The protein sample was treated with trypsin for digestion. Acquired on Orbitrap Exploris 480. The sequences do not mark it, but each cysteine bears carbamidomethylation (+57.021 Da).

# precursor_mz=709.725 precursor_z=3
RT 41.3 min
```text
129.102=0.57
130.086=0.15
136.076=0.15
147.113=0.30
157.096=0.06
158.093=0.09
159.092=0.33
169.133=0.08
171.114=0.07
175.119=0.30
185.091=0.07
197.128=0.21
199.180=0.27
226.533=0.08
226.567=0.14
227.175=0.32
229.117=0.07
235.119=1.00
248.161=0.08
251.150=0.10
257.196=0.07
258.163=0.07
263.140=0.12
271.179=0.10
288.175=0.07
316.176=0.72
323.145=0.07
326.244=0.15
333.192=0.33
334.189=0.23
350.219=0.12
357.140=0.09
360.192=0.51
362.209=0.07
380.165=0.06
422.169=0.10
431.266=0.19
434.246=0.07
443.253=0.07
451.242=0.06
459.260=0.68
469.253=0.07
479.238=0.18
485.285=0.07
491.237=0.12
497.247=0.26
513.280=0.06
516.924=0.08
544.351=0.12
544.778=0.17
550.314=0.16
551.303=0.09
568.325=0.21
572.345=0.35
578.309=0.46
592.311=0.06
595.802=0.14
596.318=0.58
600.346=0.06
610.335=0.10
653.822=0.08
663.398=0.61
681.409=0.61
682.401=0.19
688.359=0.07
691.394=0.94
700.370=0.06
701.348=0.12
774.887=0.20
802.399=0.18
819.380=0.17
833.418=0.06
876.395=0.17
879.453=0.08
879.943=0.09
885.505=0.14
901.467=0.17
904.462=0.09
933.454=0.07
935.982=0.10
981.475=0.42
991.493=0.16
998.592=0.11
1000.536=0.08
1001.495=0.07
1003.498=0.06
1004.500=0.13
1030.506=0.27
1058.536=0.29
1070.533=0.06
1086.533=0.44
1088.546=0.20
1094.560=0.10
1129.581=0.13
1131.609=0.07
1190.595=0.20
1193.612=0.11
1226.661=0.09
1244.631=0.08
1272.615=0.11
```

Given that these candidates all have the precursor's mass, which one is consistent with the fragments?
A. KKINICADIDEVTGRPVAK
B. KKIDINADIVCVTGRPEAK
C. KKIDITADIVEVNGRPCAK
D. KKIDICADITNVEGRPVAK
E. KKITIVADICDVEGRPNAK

C.

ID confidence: secure, 99%
Peak labels:
mz,ion
147.113,y1
316.176,y5²⁺
688.359,y6
802.399,y7
901.467,y8
451.242,y8²⁺
1030.506,y9
1129.581,y10
879.453,y16²⁺
935.982,y17²⁺
257.196,b2
129.102,b2²⁺
350.219,b6²⁺
885.505,b8
443.253,b8²⁺
998.592,b9
663.398,b12²⁺
130.086,y1-NH3
682.401,b6-NH3
434.246,b8-H2O²⁺